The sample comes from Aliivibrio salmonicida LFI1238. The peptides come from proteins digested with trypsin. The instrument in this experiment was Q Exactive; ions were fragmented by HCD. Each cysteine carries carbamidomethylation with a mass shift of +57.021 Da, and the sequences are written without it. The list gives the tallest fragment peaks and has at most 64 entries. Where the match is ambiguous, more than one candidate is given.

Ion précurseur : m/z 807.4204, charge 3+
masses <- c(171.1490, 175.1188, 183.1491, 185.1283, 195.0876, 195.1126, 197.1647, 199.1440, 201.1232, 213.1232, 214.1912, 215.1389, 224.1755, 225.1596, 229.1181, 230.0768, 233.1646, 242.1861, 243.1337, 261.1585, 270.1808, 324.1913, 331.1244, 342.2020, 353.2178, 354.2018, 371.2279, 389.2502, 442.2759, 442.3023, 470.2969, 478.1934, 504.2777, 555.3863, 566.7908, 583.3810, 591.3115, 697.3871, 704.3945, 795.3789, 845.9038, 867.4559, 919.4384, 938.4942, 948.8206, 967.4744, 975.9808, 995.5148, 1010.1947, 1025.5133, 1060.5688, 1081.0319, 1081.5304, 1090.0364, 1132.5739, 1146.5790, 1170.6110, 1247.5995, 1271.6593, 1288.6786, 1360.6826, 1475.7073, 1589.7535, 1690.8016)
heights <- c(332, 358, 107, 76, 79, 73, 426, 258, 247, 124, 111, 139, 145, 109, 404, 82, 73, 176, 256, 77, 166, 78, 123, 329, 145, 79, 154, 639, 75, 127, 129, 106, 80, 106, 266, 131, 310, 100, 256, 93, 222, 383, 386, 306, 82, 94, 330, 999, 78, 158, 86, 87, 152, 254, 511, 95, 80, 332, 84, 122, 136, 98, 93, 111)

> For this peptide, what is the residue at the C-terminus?
It is arginine (R).

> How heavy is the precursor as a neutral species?
M = (m/z − 1.00728) × 3 = 2419.239 Da.

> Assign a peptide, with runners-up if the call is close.
KIEVLFTNDLDHGAYISDTLR [very high, 99%]

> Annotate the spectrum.
- 175.1188: y1
- 389.2502: y3
- 504.2777: y4
- 591.3115: y5
- 704.3945: y6
- 867.4559: y7
- 938.4942: y8
- 995.5148: y9
- 1132.5739: y10
- 566.7908: y10^2
- 1247.5995: y11
- 1360.6826: y12
- 1475.7073: y13
- 1589.7535: y14
- 795.3789: y14^2
- 1690.8016: y15
- 845.9038: y15^2
- 919.4384: y16^2
- 975.9808: y17^2
- 1025.5133: y18^2
- 1090.0364: y19^2
- 1146.5790: y20^2
- 242.1861: b2
- 371.2279: b3
- 470.2969: b4
- 583.3810: b5
- 1060.5688: b9
- 1288.6786: b11
- 967.4744: y17-17^2
- 1081.0319: y19-18^2
- 1081.5304: y19-17^2
- 224.1755: b2-18
- 225.1596: b2-17
- 353.2178: b3-18
- 354.2018: b3-17
- 1271.6593: b11-17
- 214.1912: a2
- 442.3023: a4
- 555.3863: a5
- 195.0876: int. HG
- 201.1232: int. IS
- 215.1389: int. TL
- 229.1181: int. EV
- 230.0768: int. ND
- 233.1646: int. LF-28
- 243.1337: int. IE
- 261.1585: int. LF
- 324.1913: int. IEV-18
- 331.1244: int. TND
- 342.2020: int. IEV
- 478.1934: int. FTND

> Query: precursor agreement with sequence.
The calculated m/z comes out at 807.4201, for an error of +0.4 ppm.